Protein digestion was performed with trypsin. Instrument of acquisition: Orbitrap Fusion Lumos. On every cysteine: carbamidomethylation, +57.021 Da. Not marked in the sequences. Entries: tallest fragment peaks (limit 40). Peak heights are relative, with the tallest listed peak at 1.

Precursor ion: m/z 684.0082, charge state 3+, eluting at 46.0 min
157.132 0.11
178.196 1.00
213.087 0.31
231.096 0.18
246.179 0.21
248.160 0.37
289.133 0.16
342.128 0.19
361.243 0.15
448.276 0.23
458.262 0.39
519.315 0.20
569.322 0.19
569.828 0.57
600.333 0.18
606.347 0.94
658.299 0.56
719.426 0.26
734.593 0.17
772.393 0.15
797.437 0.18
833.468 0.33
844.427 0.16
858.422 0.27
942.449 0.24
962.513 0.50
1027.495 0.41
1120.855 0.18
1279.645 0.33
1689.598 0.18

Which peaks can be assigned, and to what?
248.160 (y2), 361.243 (y3), 448.276 (y4), 519.315 (y5), 606.347 (y6), 719.426 (y7), 833.468 (y8), 962.513 (y9), 1279.645 (y12), 289.133 (b2), 658.299 (b6), 858.422 (b8), 942.449 (b9-NH3), 213.087 (int TE-H2O), 231.096 (int TE)

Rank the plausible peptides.
CKPSQGLSTEENLSASITK (confident)